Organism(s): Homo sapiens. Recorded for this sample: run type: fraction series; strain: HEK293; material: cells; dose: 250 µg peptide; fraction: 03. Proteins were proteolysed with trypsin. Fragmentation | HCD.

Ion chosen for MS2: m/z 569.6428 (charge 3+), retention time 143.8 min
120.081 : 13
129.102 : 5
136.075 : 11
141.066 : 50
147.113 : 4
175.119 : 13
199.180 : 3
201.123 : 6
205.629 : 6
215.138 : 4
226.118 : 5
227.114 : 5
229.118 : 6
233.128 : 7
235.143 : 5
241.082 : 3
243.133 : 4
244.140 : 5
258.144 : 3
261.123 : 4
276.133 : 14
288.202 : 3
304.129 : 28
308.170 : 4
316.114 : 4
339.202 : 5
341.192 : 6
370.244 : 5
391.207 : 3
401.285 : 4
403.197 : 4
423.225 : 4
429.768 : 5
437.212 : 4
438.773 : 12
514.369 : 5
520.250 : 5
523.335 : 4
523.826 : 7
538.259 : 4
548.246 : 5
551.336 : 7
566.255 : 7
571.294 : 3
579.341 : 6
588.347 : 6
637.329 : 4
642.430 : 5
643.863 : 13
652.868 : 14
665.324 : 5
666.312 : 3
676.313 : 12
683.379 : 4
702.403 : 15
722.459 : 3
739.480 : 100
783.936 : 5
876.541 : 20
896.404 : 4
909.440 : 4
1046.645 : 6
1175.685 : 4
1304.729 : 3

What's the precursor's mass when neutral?
1705.907 Da, obtained as 3 × (m/z − 1.00728).

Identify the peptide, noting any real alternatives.
[+43.0058]-PYVEEGLHPQIIIR, confident

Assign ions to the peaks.
* 739.480 = y6
* 141.066 = b1
* 304.129 = b2
* 876.541 = y7
* 702.403 = y12²⁺
* 276.133 = a2
* 652.868 = y11²⁺
* 175.119 = y1
* 643.863 = y11-H2O²⁺
* 438.773 = y7²⁺
* 136.075 = immonium Y
* 523.826 = y9²⁺
* 579.341 = y10-H2O²⁺
* 588.347 = y10²⁺
* 1046.645 = y9
* 229.118 = internal-VE
* 201.123 = internal-VE-CO
* 783.936 = y13²⁺
* 339.202 = internal-PQI
* 370.244 = y6²⁺
* 642.430 = y5
* 226.118 = internal-PQ
* 514.369 = y4
* 401.285 = y3
* 316.114 = internal-EEG
* 1175.685 = y10
* 403.197 = b3
* 308.170 = internal-GLH
* 437.212 = internal-EGLH
* 288.202 = y2
* 1304.729 = y11
* 722.459 = y6-NH3